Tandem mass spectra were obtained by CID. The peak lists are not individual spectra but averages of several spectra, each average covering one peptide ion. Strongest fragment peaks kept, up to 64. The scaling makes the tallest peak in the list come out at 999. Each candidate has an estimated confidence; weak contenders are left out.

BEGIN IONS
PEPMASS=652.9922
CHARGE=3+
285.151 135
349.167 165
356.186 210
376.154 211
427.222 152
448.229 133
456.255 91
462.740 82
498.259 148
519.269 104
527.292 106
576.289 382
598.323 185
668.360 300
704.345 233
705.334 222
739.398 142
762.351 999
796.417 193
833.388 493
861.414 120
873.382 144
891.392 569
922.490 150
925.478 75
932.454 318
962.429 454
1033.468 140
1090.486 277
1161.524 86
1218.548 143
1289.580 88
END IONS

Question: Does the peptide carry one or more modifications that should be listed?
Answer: No modifications to list.

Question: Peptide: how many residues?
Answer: Number of residues: 24.

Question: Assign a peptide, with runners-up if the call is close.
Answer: AAVAAAAAAAGAGAAEGEGAVDSK
Chance of being right: 99%
Other possibilities: none close

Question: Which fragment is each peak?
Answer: y3 = 349.167 | y4 = 448.229 | y5 = 519.269 | y6 = 576.289 | y7 = 705.334 | y8 = 762.351 | y9 = 891.392 | y10 = 962.429 | y11 = 1033.468 | y12 = 1090.486 | y13 = 1161.524 | y14 = 1218.548 | y15 = 1289.580 | b9 = 668.360 | b10 = 739.398 | b11 = 796.417 | y9-18 = 873.382 | int AAAA = 285.151